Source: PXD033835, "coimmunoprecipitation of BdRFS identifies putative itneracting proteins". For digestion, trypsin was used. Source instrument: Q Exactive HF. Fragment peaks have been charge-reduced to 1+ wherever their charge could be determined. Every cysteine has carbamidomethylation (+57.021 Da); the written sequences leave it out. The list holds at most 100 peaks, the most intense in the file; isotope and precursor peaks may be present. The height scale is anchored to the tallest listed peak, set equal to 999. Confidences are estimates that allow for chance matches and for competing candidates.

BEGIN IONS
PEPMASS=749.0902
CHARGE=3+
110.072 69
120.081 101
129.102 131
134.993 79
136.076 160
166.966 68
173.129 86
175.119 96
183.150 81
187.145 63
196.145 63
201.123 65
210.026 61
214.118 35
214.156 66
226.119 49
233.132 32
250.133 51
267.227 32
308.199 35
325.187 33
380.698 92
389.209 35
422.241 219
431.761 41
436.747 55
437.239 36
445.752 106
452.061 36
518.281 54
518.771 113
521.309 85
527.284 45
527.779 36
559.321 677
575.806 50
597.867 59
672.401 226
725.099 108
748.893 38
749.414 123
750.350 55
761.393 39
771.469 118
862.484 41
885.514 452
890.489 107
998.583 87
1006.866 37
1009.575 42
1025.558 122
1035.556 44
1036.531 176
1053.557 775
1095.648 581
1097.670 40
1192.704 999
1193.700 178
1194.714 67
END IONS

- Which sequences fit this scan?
  QLHNRQIYPPINVLPSLSR
Probability: 99%
Next best: -

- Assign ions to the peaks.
  1192.70 = y11; 1053.56 = b8; 559.32 = y5; 1095.65 = y10; 885.51 = y8; 672.40 = y6; 422.24 = int(PPIN); 1193.70 = y11 13C; 1036.53 = b8-NH3; 136.08 = Imm-Y; 1025.56 = a8; 771.47 = y7; 518.77 = b8-NH3++; 890.49 = b7; 445.75 = b7++; 175.12 = y1; 380.70 = b6-NH3++; 998.58 = y9; 173.13 = int(SL-CO); 521.31 = int(PPINV); 110.07 = Imm-H; 214.16 = a2; 201.12 = int(SL); 436.75 = b7-H2O++; 518.28 = b8-H2O++; 575.81 = b9++; 527.28 = b8++; 1035.56 = b8-H2O; 437.24 = b7-NH3++; 389.21 = b6++; 214.12 = int(NV); 308.20 = int(PPI); 325.19 = int(PIN)

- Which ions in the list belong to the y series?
  y1, y5, y6, y7, y8, y9, y10 and y11.

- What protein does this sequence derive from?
  Vacuolar proton pump subunit B (LOC100844274, I1HQW0), residues 360 to 378 (shared; other genes: 2).

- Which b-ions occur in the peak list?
  b6, b7, b8 and b9.